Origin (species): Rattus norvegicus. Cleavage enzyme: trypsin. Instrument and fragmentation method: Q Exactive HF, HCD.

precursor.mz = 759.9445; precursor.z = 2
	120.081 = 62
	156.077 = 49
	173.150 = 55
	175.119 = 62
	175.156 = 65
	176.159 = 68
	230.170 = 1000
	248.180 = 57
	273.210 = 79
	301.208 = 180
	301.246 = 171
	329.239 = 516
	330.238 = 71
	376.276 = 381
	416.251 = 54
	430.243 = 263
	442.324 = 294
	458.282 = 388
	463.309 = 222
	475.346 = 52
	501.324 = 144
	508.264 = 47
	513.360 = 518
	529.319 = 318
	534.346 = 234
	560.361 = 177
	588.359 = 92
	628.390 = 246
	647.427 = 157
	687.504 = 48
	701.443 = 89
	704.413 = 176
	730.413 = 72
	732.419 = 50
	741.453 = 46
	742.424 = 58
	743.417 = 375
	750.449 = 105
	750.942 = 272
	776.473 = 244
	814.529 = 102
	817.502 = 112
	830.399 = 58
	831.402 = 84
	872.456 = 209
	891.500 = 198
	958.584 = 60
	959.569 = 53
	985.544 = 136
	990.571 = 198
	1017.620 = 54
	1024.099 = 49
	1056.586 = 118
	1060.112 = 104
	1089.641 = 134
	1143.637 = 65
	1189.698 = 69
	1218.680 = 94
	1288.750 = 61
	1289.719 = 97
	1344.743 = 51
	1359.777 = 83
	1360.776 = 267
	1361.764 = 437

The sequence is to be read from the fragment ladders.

Precursor: m/z 759.9445; charge: 2+; neutral mass: 1517.874 Da.

y series (read from the C-terminus; start 19.018, water plus a proton):
y1 376.276: +357.258 = K(+229.16)
y2 463.309: +87.033 = S
y3 534.346: +71.037 = A
y4 647.427: +113.081 = L/I
y5 776.473: +129.046 = E
y6 891.500: +115.027 = D
y7 990.571: +99.071 = V
y8 1089.641: +99.070 = V
y9 1218.680: +129.039 = E
MH+ minus the last y ion: 300.20 = A with the terminal +229.16

b ions: N-terminus first, starting mass one proton (1.007):
b1 301.208: +300.201 = A with the terminal +229.16
b3 529.319: +228.111 = a gap (could be D + L/I, or E + V, or M + P, in either order)
b4 628.390: +99.071 = V
b5 743.417: +115.027 = D
b6 872.456: +129.039 = E
b7 985.544: +113.088 = L/I
b8 1056.586: +71.042 = A
Going from the last b ion to the whole peptide (MH+ minus water): 444.29 = a gap (could be K(+229.16) + S, in either order)

This spectrum was matched to (+229.16)-AEVVDEIASK(+229.16), which has a computed mass of 1517.871 Da. The masses do not tell L from I, so that choice is not read from the ladders.

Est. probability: 99%
Peak labels: tag ion at 230.170, a1 at 273.210, b1 at 301.208, y1 at 376.276, y2 at 463.309, a3 at 501.324, b3 at 529.319, y3 at 534.346, b4 at 628.390, y4 at 647.427, b5 at 743.417, prec-H2O(2+) at 750.942, y5 at 776.473, b6 at 872.456, y6 at 891.500, b7 at 985.544, y7 at 990.571, b8 at 1056.586, y8 at 1089.641, y9 at 1218.680
Likely also present: (+229.16)-VTASLLGSPSK(+229.16) (2+, m/z 759.47): y3 at 560.361, b4 at 588.359, b5 at 701.443, y5 at 704.413, b6 at 814.529, y6 at 817.502, b8 at 958.584, y8 at 1017.620, y10 at 1189.698